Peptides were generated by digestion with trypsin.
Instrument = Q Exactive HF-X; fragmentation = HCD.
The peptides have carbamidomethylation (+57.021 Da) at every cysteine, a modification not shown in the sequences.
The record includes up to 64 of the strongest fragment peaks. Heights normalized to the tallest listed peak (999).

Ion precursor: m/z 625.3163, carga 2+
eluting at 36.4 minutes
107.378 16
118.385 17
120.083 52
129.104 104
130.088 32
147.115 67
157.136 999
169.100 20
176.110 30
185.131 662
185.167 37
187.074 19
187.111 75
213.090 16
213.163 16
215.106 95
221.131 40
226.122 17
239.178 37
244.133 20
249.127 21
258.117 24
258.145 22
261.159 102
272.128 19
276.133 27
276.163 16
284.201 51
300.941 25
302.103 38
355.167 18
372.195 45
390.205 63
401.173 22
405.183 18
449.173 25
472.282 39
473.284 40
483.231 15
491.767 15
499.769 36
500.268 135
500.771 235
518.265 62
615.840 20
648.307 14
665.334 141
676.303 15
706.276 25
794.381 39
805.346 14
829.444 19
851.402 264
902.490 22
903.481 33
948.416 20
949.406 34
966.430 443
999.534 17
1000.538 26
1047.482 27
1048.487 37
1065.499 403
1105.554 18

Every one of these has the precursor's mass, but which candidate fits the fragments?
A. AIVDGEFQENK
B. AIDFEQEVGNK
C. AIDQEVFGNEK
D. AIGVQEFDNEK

A: AIVDGEFQENK.

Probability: 99%
Ions assigned: 157.136 = a2; 185.131 = b2; 966.430 = y8; 1065.499 = y9; 851.402 = y7; 665.334 = y5; 129.104 = y1-H2O; 261.159 = y2; 215.106 = internal VD; 187.111 = internal VD-CO; 147.115 = y1; 390.205 = y3; 518.265 = y4; 120.083 = F immonium; 284.201 = b3; 372.195 = y3-H2O; 794.381 = y6; 302.103 = internal DGE; 185.167 = internal IV-CO; 949.406 = y8-NH3; 130.088 = y1-NH3; 1047.482 = y9-H2O; 449.173 = internal DGEF; 401.173 = internal VDGE; 948.416 = y8-H2O; 244.133 = y2-NH3; 272.128 = internal VDG; 187.074 = internal GE; 405.183 = internal EFQ; 213.163 = internal IV; 648.307 = y5-NH3